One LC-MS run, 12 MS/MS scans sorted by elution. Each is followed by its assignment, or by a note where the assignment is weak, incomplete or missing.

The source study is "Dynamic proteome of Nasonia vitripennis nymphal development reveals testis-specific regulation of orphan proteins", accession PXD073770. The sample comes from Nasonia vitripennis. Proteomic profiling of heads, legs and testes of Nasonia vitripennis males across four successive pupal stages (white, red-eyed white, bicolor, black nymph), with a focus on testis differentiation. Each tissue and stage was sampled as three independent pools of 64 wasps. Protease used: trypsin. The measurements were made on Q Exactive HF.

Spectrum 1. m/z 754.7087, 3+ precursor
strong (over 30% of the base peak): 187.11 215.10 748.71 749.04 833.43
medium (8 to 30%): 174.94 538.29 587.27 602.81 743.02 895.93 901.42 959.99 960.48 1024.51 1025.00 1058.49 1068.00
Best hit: unassigned

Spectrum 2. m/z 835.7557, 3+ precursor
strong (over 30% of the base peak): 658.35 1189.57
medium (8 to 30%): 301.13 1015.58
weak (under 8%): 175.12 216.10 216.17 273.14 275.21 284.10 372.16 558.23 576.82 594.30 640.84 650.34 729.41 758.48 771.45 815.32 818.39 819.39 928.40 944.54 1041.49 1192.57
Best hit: unidentified

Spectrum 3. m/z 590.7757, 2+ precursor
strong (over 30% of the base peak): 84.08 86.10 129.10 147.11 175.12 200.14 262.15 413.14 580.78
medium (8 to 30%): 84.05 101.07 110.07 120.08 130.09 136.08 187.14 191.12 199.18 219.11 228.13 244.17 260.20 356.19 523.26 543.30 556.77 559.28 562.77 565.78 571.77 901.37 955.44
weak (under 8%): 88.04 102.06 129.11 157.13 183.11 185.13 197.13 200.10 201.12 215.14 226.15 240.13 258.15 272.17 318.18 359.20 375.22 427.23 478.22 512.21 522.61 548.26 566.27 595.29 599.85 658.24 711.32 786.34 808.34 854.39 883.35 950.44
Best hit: unassigned

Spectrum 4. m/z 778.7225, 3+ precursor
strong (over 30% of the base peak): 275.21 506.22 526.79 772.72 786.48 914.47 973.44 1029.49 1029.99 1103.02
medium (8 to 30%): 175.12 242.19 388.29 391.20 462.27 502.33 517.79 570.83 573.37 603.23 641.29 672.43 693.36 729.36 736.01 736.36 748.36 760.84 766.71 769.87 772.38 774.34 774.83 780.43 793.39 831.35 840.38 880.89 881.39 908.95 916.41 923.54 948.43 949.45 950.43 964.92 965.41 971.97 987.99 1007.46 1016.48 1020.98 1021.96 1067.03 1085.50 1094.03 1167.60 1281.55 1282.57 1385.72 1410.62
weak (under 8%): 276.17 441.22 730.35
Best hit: no reliable match

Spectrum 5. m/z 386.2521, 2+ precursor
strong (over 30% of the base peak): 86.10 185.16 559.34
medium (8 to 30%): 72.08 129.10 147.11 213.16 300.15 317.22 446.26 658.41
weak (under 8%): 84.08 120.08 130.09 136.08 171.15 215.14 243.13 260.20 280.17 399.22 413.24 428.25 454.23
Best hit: LVIEGIK 0.95
Modifications: none
Interpreted peaks:
m/z 72.08: Imm-V
m/z 84.08: Imm-K-NH3
m/z 86.10: Imm-L/I
m/z 129.10: y1-H2O
m/z 130.09: y1-NH3
m/z 147.11: y1
m/z 185.16: a2
m/z 213.16: b2
m/z 215.14: IE-CO internal
m/z 243.13: IE internal
m/z 260.20: y2
m/z 280.17: y5²⁺
m/z 300.15: IEG internal
m/z 317.22: y3
m/z 399.22: VIEG internal
m/z 413.24: IEGI internal
m/z 428.25: y4-H2O
m/z 446.26: y4
m/z 559.34: y5
m/z 658.41: y6

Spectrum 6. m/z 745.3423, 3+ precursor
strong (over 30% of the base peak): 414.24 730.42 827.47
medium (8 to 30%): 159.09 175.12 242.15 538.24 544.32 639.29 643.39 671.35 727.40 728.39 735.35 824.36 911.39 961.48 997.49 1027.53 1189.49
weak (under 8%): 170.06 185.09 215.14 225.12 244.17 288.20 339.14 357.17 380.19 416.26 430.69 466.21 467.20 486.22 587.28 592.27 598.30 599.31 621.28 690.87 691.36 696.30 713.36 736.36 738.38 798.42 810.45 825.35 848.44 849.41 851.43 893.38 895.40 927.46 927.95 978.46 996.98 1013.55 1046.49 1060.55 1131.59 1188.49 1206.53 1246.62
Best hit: unassigned

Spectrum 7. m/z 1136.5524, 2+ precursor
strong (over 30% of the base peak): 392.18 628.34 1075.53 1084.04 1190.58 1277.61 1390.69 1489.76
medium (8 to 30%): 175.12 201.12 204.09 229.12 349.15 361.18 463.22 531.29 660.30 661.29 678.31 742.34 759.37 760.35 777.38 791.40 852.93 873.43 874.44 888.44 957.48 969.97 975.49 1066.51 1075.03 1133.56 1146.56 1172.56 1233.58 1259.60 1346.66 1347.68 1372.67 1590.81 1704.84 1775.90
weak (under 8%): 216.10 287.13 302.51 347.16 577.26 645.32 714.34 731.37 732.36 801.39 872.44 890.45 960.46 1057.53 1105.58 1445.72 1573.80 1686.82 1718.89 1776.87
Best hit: no peptide assigned

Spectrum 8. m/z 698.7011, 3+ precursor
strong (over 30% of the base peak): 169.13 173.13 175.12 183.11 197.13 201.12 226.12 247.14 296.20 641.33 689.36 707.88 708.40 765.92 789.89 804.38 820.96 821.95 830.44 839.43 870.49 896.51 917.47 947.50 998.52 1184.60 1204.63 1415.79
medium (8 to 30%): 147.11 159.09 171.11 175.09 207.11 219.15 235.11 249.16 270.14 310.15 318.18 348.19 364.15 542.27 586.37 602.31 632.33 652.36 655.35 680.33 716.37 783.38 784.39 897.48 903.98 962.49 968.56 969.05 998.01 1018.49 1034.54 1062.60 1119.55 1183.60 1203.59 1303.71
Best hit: AVFVVFVEGKDDVSQEVAR 0.90
Modifications: none
Interpreted peaks:
m/z 171.11: b2
m/z 175.12: y1
m/z 318.18: b3
m/z 602.31: y11²⁺
m/z 689.36: y6
m/z 716.37: y13²⁺
m/z 789.89: y14²⁺
m/z 839.43: y15²⁺
m/z 962.49: y17²⁺
m/z 1018.49: y9
m/z 1203.59: y11
Likely also present: VTSFEVQVGLHELLGHGSGK, 3+, precursor 698.70. Ions: y1 147.11, b2 201.12, y4 348.19, y6 542.27, y9 897.48, y10 1034.54, y13 1303.71

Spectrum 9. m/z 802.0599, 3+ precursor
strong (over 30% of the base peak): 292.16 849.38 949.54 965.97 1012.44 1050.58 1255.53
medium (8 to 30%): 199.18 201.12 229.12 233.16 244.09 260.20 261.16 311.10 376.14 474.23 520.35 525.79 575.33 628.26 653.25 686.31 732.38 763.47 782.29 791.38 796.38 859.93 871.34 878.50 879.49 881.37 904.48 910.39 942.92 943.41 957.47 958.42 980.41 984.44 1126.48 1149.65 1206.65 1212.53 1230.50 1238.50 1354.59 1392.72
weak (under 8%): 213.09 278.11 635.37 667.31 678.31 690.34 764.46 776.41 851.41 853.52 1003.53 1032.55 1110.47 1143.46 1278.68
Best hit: no peptide assigned

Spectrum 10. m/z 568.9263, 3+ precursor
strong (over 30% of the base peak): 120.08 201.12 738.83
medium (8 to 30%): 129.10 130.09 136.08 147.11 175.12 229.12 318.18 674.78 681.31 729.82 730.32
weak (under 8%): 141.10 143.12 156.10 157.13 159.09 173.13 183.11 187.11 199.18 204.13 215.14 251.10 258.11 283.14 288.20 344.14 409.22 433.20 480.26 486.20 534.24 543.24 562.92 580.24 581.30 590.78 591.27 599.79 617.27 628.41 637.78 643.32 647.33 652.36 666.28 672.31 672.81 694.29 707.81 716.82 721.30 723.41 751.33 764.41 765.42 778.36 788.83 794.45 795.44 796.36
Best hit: unknown

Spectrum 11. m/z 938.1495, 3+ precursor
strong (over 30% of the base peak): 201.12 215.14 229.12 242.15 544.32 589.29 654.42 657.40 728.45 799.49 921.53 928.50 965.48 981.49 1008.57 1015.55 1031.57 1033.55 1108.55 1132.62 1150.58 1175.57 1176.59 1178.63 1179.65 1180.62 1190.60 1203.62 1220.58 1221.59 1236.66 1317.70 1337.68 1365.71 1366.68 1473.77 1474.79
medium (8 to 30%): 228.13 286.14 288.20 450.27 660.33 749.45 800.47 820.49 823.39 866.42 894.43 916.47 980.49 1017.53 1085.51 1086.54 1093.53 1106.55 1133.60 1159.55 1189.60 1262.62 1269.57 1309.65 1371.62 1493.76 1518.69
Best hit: unidentified

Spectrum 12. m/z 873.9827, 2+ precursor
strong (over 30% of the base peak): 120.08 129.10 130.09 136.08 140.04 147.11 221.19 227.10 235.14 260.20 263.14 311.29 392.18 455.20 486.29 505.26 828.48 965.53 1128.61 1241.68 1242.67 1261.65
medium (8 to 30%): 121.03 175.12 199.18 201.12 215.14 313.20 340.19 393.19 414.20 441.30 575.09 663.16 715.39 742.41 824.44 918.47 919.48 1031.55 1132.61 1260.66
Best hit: unassigned
Part of the spectrum fits: VYEILYHLTQPEIK, 2+, precursor 873.48. Ions: y1 147.11, y2 260.20, b2 263.14, b3 392.18, y4 486.29, b4 505.26, y7 828.48, b7 918.47, y9 1128.61, b9 1132.61, y10 1241.68, b10 1260.66